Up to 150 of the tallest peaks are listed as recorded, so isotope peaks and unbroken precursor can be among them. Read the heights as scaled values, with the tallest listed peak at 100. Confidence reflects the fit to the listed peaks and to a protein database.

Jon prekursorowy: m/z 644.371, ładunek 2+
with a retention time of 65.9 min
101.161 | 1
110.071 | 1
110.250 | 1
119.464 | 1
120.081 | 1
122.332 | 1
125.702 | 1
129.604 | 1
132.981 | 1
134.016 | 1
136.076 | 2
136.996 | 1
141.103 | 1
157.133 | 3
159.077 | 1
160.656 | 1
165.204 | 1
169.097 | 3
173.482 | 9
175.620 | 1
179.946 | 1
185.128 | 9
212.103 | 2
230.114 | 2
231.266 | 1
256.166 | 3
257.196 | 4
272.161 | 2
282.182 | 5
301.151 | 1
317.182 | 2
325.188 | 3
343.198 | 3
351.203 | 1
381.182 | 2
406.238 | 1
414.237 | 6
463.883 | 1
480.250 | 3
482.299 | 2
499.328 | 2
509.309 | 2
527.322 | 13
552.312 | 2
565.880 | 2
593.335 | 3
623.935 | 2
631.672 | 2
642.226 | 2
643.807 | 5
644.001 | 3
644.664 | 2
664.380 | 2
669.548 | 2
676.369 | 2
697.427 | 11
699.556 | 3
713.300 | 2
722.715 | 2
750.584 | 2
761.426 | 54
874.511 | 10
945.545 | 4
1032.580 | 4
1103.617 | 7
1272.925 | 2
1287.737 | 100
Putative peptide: LAASALPALVM(ox)SK
Confidence: confident, 99%
Modifications: oxidation on M11; Molecular formula: C57H102N14O17S; Calculated monoisotopic mass: 1286.7268 Da; Matched intensity: 79%; Bonds covered: 8 of 12; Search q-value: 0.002; Source protein: Large ribosomal subunit protein uL4 (RPL4, P36578); Location: 128-140
Identified fragments: 1287.737 is p | 761.426 is y7 | 527.322 is b6 | 697.427 is y7-64 | 874.511 is y8 | 185.128 is b2 | 1103.617 is y11 | 414.237 is b5 | 282.182 is internal-ALP | 1032.580 is y10 | 945.545 is y9 | 157.133 is a2 | 593.335 is y5 | 325.188 is b4-18 | 256.166 is b3 | 480.250 is y4 | 343.198 is b4 | 169.097 is internal-PA | 230.114 is internal-AAS | 317.182 is y3-64 | 381.182 is y3 | 212.103 is internal-AAS-18 | 509.309 is b6-18 | 499.328 is a6 | 552.312 is y11(2+) | 272.161 is internal-SAL | 301.151 is internal-AASA | 159.077 is internal-AS | 141.103 is internal-PA-28

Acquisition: Sample source (organism): Homo sapiens. Experimental condition: run type: fraction series; strain: SK-N-MC expressing HLA-A*02:01; material: cells; health: Ewing sarcoma; treatment: untreated; extract: HLA class I peptides (bb7.2 immunoprecipitation); fraction: 6. Take into account that no protease digestion was applied to these peptides. Data acquired on Orbitrap Fusion.